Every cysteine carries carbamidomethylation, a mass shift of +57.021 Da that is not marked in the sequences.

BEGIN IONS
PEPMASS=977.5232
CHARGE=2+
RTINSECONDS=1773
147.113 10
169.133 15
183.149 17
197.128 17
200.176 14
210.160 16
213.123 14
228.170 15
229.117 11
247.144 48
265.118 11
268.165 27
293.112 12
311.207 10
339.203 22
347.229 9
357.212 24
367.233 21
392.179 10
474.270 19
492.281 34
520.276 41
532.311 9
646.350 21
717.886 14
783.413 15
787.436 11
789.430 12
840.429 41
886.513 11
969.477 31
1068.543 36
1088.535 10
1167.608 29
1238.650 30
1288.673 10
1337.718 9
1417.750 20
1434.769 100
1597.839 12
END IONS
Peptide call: KVEYPVAVVEGHNNATVK
Conf.: confident
Lower-ranked matches: none
Mods: none
Formula: C87H140N24O27
Mass error: -0.1 ppm
Intensity explained: 83%
Cleavages seen: 14 of 17
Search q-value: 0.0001
Species: Escherichia coli
Observed mass: 1953.032 Da
Stretches of unproven order: K1-V2, N14-A15, T16-V17
Peaks accounted for:
| m/z | ion |
|---|---|
| 147.113 | y(1) |
| 169.133 | int(PV-CO) |
| 197.128 | int(PV) |
| 200.176 | a(2) |
| 210.160 | b(2)-H2O |
| 228.170 | b(2) |
| 229.117 | int(VE) |
| 265.118 | int(EY-CO) |
| 268.165 | int(PVA) |
| 293.112 | int(EY) |
| 339.203 | b(3)-H2O |
| 347.229 | y(3) |
| 357.212 | b(3) |
| 367.233 | int(PVAV) |
| 392.179 | int(VEY) |
| 492.281 | a(4) |
| 520.276 | b(4) |
| 532.311 | y(5) |
| 646.350 | y(6) |
| 717.886 | y(14)(2+) |
| 783.413 | y(7) |
| 787.436 | b(7) |
| 840.429 | y(8) |
| 886.513 | b(8) |
| 969.477 | y(9) |
| 1068.543 | y(10) |
| 1167.608 | y(11) |
| 1238.650 | y(12) |
| 1337.718 | y(13) |
| 1417.750 | y(14)-NH3 |
| 1434.769 | y(14) |
| 1597.839 | y(15) |

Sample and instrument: The specimen is from Escherichia coli. Proteins were proteolysed with trypsin. Instrument and fragmentation method: Q Exactive, HCD.